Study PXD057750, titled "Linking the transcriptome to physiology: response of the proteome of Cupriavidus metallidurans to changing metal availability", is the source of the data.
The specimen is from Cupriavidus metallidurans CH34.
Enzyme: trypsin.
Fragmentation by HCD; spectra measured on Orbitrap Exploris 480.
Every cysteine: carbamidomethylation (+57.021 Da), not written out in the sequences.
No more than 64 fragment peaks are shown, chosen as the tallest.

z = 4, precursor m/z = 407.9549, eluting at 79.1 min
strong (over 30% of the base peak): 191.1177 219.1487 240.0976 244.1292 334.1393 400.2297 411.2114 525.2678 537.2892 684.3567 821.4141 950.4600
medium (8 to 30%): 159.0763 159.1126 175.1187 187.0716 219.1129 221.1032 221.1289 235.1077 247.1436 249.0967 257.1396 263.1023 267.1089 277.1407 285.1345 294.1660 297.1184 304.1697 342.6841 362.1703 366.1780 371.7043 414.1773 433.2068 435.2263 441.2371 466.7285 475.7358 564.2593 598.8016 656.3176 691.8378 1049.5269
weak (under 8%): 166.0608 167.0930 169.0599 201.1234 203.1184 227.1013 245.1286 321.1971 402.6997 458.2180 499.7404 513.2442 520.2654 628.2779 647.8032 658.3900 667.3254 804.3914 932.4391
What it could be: {"VFADFVEHFHRPQ": "99%"}
PTMs: none | Formula: C77H105N21O19 | Calculated monoisotopic mass: 1627.7896 Da | Share of listed intensity explained: 82% | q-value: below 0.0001 | Source protein: N-carbamoyl-L-amino-acid amidohydrolase (Rmet_3443, Q1LHR1) | Protein positions: 406-418
Peaks accounted for: AD-28 internal = 159.0763 | AD internal = 187.0716 | FA-28 internal = 191.1177 | FA internal = 219.1129 | a2 = 219.1487 | y2-17 = 227.1013 | DF-28 internal = 235.1077 | y2 = 244.1292 | b2 = 247.1436 | EH-18 internal = 249.0967 | HF-28 internal = 257.1396 | DF internal = 263.1023 | EH internal = 267.1089 | HF internal = 285.1345 | HR internal = 294.1660 | FAD internal = 334.1393 | y5^2+ = 342.6841 | DFV internal = 362.1703 | VEH internal = 366.1780 | y3 = 400.2297 | y6-17^2+ = 402.6997 | y6^2+ = 411.2114 | EHF internal = 414.1773 | b4 = 433.2068 | FHR internal = 441.2371 | y7-18^2+ = 466.7285 | y7^2+ = 475.7358 | FVEH internal = 513.2442 | y4-17 = 520.2654 | y8^2+ = 525.2678 | y4 = 537.2892 | y9^2+ = 598.8016 | y10-17^2+ = 647.8032 | y10^2+ = 656.3176 | y5-17 = 667.3254 | y5 = 684.3567 | y11^2+ = 691.8378 | y6-17 = 804.3914 | y6 = 821.4141 | y7 = 950.4600 | y8 = 1049.5269